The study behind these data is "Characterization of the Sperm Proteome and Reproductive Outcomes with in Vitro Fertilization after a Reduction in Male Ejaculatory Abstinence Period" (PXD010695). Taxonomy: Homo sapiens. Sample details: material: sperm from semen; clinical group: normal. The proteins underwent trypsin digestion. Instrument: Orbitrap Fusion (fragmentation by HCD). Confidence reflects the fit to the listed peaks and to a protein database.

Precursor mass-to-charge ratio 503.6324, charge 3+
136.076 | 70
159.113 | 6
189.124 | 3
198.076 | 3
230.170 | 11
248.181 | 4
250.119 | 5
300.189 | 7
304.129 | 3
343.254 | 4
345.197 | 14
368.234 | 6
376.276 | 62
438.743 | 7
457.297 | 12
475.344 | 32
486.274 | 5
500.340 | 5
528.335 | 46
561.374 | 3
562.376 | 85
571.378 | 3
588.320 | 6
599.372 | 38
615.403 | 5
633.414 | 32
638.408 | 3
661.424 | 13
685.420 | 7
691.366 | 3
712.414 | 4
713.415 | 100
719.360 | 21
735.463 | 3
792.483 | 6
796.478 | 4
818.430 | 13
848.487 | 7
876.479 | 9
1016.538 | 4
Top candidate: (tmt)-INAANYASVK(tmt) (99%)
Modifications: a TMT 6/10/11-plex tag on the N-terminus and a TMT 6/10/11-plex tag on K10; Chemical formula: C62[13C]8H115N15[15N]2O19; Error: -0.7 ppm; Intensity explained: 80%; Backbone bonds with an ion: 9 of 9; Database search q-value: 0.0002; Protein: Putative protein-lysine deacylase ABHD14B (ABHD14B, Q96IU4); Taxon: Homo sapiens; Neutral mass: 1507.875 Da; Residues whose order the peaks leave open: none
Annotated peaks:
- y1, 376.276
- y2, 475.344
- y3, 562.376
- y4, 633.414
- y5, 796.478
- b1, 343.254
- b2, 457.297
- b3, 528.335
- b4, 599.372
- b5, 713.415
- b6, 876.479
- y4-H2O, 615.403
- b8-H2O, 1016.538
- a3, 500.340
- a4, 571.378
- a5, 685.420
- a6, 848.487
- imm. Y, 136.076
- intact tag, 230.170